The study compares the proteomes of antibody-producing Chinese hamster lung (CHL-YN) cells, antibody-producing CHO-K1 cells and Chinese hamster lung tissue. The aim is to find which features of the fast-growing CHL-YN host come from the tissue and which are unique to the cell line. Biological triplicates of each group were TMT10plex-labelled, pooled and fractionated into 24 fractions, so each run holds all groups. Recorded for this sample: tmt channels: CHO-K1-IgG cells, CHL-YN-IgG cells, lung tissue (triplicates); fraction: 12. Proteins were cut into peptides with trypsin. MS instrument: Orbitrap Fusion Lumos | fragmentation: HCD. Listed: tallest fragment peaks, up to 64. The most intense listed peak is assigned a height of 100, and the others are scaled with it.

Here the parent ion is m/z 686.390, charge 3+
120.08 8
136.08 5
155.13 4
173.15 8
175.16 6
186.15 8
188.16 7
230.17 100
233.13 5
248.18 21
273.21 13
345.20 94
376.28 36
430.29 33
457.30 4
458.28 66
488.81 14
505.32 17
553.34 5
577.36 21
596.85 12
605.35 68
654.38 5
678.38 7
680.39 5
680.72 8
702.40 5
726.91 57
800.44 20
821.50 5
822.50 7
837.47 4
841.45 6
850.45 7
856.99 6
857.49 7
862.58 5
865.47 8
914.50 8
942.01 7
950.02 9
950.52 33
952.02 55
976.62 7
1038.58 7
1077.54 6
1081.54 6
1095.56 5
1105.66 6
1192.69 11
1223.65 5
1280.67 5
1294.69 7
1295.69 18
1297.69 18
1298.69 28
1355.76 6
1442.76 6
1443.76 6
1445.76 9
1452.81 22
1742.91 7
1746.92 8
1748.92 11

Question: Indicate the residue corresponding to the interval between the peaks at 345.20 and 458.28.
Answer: The interval measures 113.08 and matches leucine or isoleucine (L/I), residue mass 113.08.

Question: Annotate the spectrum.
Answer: 376.28: y_1 +K(tmt), 505.32: y_2 +E, 862.58: y_3 +K(tmt), 976.62: y_4 +N, 488.81: y_4^2, 1105.66: y_5 +E, 553.34: y_5^2, 1192.69: y_6 +S, 596.85: y_6^2, 1355.76: y_7 +Y, 678.38: y_7^2, 1452.81: y_8 +P, 726.91: y_8^2, 800.44: y_9^2 +F, 856.99: y_10^2 +I, 345.20: b_1 +(tmt)-D, 458.28: b_2 +I, 605.35: b_3 +F, 702.40: b_4 +P, 865.47: b_5 +Y, 1081.54: b_7 +SE, 841.45: b_10^2 +NK(tmt)E, 430.29: a_2, 577.36: a_3, 837.47: a_5, 680.39: prec-H2O^3, 680.72: prec-NH3^3, 120.08: Imm-F, 136.08: Imm-Y, 230.17: cleaved tag, 857.49: y_10^2 iso1

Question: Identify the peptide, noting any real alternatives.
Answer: (tmt)-DIFPYSENK(tmt)EK(tmt)
Assignment confidence: almost certain, 99%

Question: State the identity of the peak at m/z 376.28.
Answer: m/z 376.28 represents y_1, namely the last residue (K), charge 1+.

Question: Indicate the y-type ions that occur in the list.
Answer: y1, y2, y3, y4, y5, y6, y7, y8, y9 and y10.

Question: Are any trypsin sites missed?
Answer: The number of missed sites is 1: after K9.